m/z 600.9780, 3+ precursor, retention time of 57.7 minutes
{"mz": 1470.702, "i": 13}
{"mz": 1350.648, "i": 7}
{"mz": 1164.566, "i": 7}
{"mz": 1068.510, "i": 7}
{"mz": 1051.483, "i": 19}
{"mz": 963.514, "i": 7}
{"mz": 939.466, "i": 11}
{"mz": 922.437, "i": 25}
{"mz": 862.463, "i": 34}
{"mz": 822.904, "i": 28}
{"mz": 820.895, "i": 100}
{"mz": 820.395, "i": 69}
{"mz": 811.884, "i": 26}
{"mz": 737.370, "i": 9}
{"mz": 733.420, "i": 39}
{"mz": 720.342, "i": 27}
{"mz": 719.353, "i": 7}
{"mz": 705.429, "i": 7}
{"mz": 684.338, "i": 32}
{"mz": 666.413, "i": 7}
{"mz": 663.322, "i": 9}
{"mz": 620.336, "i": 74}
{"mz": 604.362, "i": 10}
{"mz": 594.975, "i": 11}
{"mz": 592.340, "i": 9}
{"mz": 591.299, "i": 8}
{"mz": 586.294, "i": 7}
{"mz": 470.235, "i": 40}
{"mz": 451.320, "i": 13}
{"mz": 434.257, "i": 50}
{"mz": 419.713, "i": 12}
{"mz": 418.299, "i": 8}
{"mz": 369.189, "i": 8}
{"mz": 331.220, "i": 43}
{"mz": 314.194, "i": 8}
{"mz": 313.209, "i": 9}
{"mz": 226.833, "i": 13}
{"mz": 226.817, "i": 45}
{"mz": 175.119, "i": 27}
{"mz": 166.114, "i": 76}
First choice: [TMTpro]-EWLETTGAYDRR
How sure: almost certain, 99%
Monoisotopic mass: 1799.9127 Da
Matched peaks: y2^2 166.114, y1 175.119, y2-H2O 313.209, y2-NH3 314.194, y2 331.220, y6^2 369.189, y7^2 419.713, b1 434.257, y8^2 470.235, y10^2 591.299, a2 592.340, precursor-H2O^3 594.975, b2 620.336, y5-NH3 663.322, y11^2 684.338, a3 705.429, y6-H2O 719.353, y6-NH3 720.342, b3 733.420, y6 737.370, b4 862.463, y8-NH3 922.437, y8 939.466, b5 963.514, y9-NH3 1051.483, y9 1068.510, y10-NH3 1164.566, y11-NH3 1350.648, b10 1470.702

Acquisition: Enzyme: trypsin. MS used: Orbitrap Fusion Lumos.